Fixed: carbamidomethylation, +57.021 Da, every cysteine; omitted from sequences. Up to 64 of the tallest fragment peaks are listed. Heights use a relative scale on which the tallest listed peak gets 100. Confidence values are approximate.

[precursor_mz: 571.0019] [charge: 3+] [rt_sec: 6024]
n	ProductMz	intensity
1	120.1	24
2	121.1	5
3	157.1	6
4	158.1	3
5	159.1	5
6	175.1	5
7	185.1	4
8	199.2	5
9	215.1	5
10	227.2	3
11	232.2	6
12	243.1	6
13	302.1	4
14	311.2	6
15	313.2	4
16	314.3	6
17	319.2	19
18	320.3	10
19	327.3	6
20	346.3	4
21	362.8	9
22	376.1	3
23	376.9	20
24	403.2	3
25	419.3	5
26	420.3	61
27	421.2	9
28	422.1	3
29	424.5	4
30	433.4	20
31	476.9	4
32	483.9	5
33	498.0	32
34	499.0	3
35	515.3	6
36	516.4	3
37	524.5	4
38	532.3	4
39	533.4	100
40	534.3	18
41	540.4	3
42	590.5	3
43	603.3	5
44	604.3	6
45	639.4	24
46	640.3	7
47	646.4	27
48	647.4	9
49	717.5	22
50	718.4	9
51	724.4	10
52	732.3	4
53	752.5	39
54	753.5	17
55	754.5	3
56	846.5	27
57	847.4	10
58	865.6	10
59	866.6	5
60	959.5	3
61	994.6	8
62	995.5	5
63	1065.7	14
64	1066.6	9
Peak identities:
533.4	y5+
420.3	y4+
752.5	b7+
498.0	b9++
846.5	y8+
646.4	y6+
639.4	b6+
717.5	y7+
376.9	b7++
433.4	b8++
319.2	y3+
534.3	y5+ isotope
753.5	b7+ isotope
1065.7	b10+
865.6	b8+
724.4	a7+
847.4	y8+ isotope
421.2	y4+ isotope
1066.6	b10+ isotope
718.4	y7+ isotope
647.4	y6+ isotope
994.6	b9+
640.3	b6+ isotope
327.3	b3+
232.2	y2+
515.3	y5-H2O+
175.1	y1+
995.5	b9+ isotope
215.1	y2-NH3+
866.6	b8+ isotope
403.2	y4-NH3+
959.5	y9+
First choice: VARPSQLLEAILTSGR (prob. 99%)
Mods: none
Formula: C74H131N23O23
Calculated monoisotopic mass: 1709.9788 Da
Cleavages seen: 11 of 15
Protein: DNA gyrase subunit B (gyrB, A0A147I3A0)
Protein positions: 742-757
Order not shown by the fragments: V1-R3, P4-Q6

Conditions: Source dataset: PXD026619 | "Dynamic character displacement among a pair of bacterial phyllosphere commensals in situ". Species listed for the study: Rhizobium sp. Leaf68 and Sphingomonas sp. Leaf257. The protease used was trypsin. Instrument and fragmentation method: Orbitrap Fusion, HCD. MS2 resolution: low (0.5 m/z tolerance).